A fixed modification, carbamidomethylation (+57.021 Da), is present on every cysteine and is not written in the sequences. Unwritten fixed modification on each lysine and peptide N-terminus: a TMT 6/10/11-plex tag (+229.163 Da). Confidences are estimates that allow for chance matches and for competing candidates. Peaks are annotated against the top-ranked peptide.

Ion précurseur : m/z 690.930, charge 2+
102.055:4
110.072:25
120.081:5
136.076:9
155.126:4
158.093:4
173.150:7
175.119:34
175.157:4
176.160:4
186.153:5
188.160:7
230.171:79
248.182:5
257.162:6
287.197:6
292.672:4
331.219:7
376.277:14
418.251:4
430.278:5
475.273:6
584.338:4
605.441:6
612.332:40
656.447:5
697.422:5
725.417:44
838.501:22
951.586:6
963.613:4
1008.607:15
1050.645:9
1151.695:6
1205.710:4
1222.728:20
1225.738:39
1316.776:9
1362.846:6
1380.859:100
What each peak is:
m/z 175.12: y1 +R
m/z 430.28: y4 +GVV
m/z 656.45: y6 +LL
m/z 963.61: y9 +GHL
m/z 1050.65: y10 +S
m/z 331.22: b1 +T
m/z 418.25: b2 +S
m/z 475.27: b3 +G
m/z 612.33: b4 +H
m/z 725.42: b5 +L
m/z 838.50: b6 +L
m/z 951.59: b7 +L
m/z 1008.61: b8 +G
m/z 158.09: y1-NH3
m/z 257.16: y2-NH3
m/z 584.34: a4
m/z 697.42: a5
m/z 1380.86: precursor
m/z 110.07: immonium H
m/z 230.17: cleaved tag
Candidate: TSGHLLLGVVR
How sure: very high
Elemental formula: C59[13C]4H110N17[15N]O16; Calculated monoisotopic mass: 1379.8452 Da; Matched intensity: 72%; Backbone bonds with an ion: 9 of 10; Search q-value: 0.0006

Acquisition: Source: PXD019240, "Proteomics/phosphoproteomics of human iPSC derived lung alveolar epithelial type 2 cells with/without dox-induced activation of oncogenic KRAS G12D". Source organism: Homo sapiens. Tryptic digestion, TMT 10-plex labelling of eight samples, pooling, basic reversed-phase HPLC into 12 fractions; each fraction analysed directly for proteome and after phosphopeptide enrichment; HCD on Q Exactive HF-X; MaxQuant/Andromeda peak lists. The sample: strain: iPSC line with NKX2-1 GFP and SFTPC tdTomato reporters; material: iPSC-derived alveolar epithelial type 2 cells; genotype: doxycycline-inducible KRAS G12D in AAVS1; extract: whole proteome; tmt mix: doxycycline vs vehicle. The peptides result from digestion with trypsin. Spectrometer: Q Exactive HF-X. Note that fragments of known charge are reported as if singly charged.